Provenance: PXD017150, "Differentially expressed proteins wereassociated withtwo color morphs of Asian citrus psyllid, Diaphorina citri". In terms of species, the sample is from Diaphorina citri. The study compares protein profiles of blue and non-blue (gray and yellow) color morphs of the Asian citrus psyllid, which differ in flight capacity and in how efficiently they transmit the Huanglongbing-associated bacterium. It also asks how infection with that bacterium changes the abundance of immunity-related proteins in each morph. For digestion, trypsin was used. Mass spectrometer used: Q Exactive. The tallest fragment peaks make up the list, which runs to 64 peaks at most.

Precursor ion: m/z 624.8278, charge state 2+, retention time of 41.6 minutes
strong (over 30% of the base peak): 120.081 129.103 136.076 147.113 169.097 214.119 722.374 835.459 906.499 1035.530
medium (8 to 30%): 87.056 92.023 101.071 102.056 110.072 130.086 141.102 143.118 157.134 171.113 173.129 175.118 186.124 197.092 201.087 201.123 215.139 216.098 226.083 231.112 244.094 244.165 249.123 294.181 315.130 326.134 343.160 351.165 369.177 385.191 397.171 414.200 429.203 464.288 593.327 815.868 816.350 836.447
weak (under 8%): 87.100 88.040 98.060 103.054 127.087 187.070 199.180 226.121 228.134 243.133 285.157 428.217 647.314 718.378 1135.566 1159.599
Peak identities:
y1+ 147.113
y2+ 294.181
y4+ 464.288
y5+ 593.327
y6+ 722.374
y7+ 835.459
y8+ 906.499
y9+ 1035.530
b2+ 214.119
b3+ 343.160
b4+ 414.200
y1-H2O+ 129.103
y1-NH3+ 130.086
b2-NH3+ 197.092
b3-NH3+ 326.134
b4-NH3+ 397.171
a2+ 186.124
internal GI-CO 143.118
internal GI 171.113
internal EG 187.070
internal EA 201.087
internal IE-CO 215.139
internal NE-CO 216.098
internal NE-H2O 226.083
internal IE 243.133
internal NE 244.094
internal NEA 315.130
internal NEAI 428.217
imm N 87.056
imm E 102.056
imm F 120.081
Interpretation: VNEAIEEGIFK
Posterior probability: 99%
Close rivals: none close
Mods: none
Chemical formula: C56H89N13O19
Monoisotopic mass: 1247.6398 Da
Mass error: +1.0 ppm
Cleavages seen: 8 of 10